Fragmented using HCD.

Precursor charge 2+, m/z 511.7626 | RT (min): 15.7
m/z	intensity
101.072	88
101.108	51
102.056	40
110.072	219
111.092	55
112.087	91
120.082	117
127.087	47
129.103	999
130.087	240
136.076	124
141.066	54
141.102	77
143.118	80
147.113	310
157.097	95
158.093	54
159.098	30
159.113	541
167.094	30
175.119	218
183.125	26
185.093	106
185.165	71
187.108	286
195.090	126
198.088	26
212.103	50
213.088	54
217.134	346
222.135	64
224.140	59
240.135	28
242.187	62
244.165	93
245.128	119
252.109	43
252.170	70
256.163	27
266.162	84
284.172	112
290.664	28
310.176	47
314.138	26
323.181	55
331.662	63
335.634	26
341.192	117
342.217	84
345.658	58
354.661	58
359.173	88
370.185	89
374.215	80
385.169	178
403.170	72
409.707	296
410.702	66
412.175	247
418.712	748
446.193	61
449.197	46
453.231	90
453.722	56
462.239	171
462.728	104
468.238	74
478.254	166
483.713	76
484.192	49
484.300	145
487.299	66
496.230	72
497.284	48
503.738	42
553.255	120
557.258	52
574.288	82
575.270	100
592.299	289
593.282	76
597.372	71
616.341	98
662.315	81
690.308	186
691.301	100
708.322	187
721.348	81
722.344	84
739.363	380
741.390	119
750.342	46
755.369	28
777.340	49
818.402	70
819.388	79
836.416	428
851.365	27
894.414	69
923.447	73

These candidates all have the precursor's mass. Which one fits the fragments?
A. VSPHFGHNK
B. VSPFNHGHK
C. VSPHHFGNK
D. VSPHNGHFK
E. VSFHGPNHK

B, i.e. VSPFNHGHK.

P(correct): 0.99
Marked peaks: 101.108 -> immonium K, 110.072 -> immonium H, 120.082 -> immonium F, 129.103 -> y1-H2O, 130.087 -> y1-NH3, 147.113 -> y1, 159.113 -> a2, 187.108 -> b2, 256.163 -> a3, 266.162 -> y2-H2O, 284.172 -> y2, 323.181 -> y3-H2O, 341.192 -> y3, 359.173 -> PFN internal, 370.185 -> b7++, 418.712 -> y7++, 446.193 -> NHGH internal, 453.231 -> y8-H2O++, 453.722 -> y8-NH3++, 478.254 -> y4, 496.230 -> PFNH internal, 553.255 -> PFNHG internal, 575.270 -> y5-NH3, 592.299 -> y5, 690.308 -> PFNHGH internal, 721.348 -> b7-H2O, 722.344 -> y6-NH3, 739.363 -> b7, 819.388 -> y7-NH3, 836.416 -> y7, 923.447 -> y8